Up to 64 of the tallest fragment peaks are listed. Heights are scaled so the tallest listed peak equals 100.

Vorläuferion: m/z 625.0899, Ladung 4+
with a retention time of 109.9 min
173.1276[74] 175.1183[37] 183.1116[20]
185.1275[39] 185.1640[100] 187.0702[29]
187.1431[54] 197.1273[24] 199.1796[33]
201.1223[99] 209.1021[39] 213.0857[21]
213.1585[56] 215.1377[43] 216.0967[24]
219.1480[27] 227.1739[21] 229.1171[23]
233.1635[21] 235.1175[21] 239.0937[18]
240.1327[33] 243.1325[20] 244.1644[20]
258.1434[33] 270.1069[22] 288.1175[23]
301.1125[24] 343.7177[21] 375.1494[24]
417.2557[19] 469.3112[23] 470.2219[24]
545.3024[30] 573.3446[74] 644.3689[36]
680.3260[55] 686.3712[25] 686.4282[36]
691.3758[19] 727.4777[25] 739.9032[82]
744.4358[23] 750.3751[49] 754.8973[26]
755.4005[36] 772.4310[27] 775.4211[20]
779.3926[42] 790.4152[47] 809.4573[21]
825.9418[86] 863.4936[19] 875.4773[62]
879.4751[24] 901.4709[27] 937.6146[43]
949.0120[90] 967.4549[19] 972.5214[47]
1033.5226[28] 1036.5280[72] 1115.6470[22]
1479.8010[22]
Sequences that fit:
- ISGETIFVTAPHEATSGIIGVNRK: 99%
Mods: none
Error: -1.3 ppm
Bonds covered: 12 of 23
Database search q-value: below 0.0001
Protein: Clathrin heavy chain (cltca, A0A671V0B5)
Observed mass: 2496.330 Da
Order not fixed by the main ion series: I1-S2, E4-I6, H12-E13, A14-I18, G20-V21, N22-K24
Annotation: 173.1276: a2+, 183.1116: b2-H2O+, 201.1223: b2+, 240.1327: b3-H2O+, 258.1434: b3+, 270.1069: internal GET-H2O, 288.1175: internal GET, 343.7177: y6++, 375.1494: internal SGET, 417.2557: y3+, 470.2219: b5-H2O+, 573.3446: y5+, 686.4282: y6+, 691.3758: y13++, 739.9032: y14++, 775.4211: y15++, 825.9418: y16++, 875.4773: y17++, 949.0120: y18++, 1115.6470: y11+

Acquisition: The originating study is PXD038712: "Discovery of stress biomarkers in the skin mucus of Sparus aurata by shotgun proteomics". Source organism: Sparus aurata. Sample details: material: skin mucus; treatment: hypoxia. The peptides come from proteins digested with trypsin. The data come from Q Exactive.